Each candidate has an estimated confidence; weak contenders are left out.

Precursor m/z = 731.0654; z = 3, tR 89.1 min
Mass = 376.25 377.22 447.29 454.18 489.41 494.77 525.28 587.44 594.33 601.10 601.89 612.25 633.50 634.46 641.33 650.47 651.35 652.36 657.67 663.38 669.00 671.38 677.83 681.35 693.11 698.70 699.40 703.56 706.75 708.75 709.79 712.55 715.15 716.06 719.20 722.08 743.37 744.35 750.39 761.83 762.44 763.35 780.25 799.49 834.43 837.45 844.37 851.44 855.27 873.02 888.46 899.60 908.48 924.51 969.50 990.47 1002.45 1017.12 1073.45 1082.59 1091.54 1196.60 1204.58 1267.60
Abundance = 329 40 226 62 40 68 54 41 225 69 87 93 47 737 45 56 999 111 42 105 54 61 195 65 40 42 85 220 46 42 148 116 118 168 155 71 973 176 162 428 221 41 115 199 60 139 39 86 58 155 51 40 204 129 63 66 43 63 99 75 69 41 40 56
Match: [+229.1629]-TNQGIPELNASSVGM[+15.9949]AK[+229.1629], probability 99%
Precursor error: +1.1 ppm
Share of listed intensity explained: 68%
Protein: Phosphorylase b kinase regulatory subunit alpha, liver isoform (PHKA2, P46019)
Position in protein: 190-206
Ions assigned: 651.35 = y4, 743.37 = b5, 634.46 = b10²⁺, 761.83 = b13-H2O²⁺, 376.25 = y1, 447.29 = y2, 594.33 = y3, 908.48 = b16²⁺, 799.49 = b14²⁺, 677.83 = b11²⁺, 744.35 = b5+i, 716.06 = y12-H2O²⁺, 750.39 = y5, 873.02 = b15²⁺, 837.45 = y6, 924.51 = y7, 712.55 = b12-H2O²⁺, 652.36 = y4+i, 612.25 = b4-H2O or y10²⁺, 1082.59 = b8, 1091.54 = y9-H2O, 969.50 = b7, 1267.60 = b10, 1196.60 = b9, 377.22 = y1+i

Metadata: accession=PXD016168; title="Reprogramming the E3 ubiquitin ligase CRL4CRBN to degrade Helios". Taxon: Homo sapiens. Conditions of this sample: run type: fraction series; strain: Jurkat; material: cells; health: T-cell acute lymphoblastic leukemia cell line; time: 4 hours; tmt channels: vehicle (DMSO) x3, ALV1 1 µM, ALV2 1 µM; fraction: 5. The sample was digested using trypsin. Instrument: Orbitrap Fusion Lumos (fragmentation by CID). Fragment tolerance: 0.5 m/z.